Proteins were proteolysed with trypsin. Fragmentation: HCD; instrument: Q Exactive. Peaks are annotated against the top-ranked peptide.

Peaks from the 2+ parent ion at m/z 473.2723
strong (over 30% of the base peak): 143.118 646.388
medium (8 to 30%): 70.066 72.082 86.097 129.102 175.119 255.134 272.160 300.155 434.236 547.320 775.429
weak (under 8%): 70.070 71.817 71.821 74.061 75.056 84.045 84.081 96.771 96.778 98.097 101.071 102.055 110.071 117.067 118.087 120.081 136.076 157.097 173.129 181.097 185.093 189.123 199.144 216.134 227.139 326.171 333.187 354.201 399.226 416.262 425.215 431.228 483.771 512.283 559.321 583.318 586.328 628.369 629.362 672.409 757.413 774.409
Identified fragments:
| m/z | ion |
|---|---|
| 175.119 | y1+ |
| 333.187 | y3+ |
| 434.236 | y4+ |
| 547.320 | y5+ |
| 646.388 | y6+ |
| 775.429 | y7+ |
| 300.155 | b2+ |
| 399.226 | b3+ |
| 629.362 | y6-NH3+ |
| 757.413 | y7-H2O+ |
| 143.118 | a1+ |
| 272.160 | a2+ |
| 72.082 | imm V |
| 74.061 | imm T |
| 84.045 | imm E-H2O |
| 86.097 | imm L/I |
| 102.055 | imm E |
Top hit: (+57.02)-IEVLTGTR
Conf.: 0.80
Alternatives: none of these (0.20)